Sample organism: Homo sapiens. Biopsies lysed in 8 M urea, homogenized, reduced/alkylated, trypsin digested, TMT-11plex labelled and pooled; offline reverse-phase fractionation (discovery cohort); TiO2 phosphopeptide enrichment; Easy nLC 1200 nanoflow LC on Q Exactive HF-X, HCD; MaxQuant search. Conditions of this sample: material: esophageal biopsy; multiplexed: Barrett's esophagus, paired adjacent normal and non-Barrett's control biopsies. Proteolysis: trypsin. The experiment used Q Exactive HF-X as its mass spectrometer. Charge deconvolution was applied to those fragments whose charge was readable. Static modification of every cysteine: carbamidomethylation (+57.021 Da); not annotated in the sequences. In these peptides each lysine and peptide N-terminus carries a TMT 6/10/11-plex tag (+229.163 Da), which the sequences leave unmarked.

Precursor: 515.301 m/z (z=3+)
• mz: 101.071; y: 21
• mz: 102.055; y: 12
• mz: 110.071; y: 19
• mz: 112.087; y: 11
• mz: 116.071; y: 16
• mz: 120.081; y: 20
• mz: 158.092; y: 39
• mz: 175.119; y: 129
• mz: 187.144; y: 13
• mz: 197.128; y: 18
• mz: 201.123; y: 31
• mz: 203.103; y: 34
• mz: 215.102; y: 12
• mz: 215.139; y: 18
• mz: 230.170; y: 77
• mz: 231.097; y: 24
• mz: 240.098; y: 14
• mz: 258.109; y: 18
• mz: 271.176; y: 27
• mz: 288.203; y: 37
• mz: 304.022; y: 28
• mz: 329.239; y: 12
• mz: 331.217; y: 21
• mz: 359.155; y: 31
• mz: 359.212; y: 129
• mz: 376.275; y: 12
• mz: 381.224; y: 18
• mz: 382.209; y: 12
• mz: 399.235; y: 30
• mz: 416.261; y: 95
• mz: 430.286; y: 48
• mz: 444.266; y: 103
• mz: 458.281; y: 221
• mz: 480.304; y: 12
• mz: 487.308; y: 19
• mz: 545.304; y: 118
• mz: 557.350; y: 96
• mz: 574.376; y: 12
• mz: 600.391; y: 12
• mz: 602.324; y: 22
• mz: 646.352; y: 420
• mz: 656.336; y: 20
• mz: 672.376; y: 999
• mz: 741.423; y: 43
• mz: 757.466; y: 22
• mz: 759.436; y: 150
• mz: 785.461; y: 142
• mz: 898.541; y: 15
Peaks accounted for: immonium Q (101.071); immonium E (102.055); immonium R-17 (112.087); y1-17 (158.092); y1 (175.119); LT-28 internal (187.144); LT-18 internal (197.128); TE-28 internal (203.103); VD internal (215.102); LT internal (215.139); whole tag (230.170); TE internal (231.097); EQ-18 internal (240.098); EQ internal (258.109); y2-17 (271.176); y2 (288.203); a1 (331.217); TEQ internal (359.155); b1 (359.212); y3-17 (399.235); y3 (416.261); a2 (430.286); b2 (458.281); y4 (545.304); b3 (557.350); y5 (646.352); b4 (672.376); y6-18 (741.423); a5 (757.466); y6 (759.436); b5 (785.461); b6 (898.541)
Candidate: EVVDILTEQLR
Est. probability: 0.99
Mods: only the fixed ones; Theoretical neutral mass: 1542.8820 Da; Explained intensity: 89%; Backbone bonds with an ion: 10 of 10; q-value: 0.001; Protein match: UL16-binding protein 2 (ULBP2, Q9BZM5); Position in protein: 96-106; Species: Homo sapiens; Precursor neutral mass: 1542.881 Da; Residues the ladder does not order: none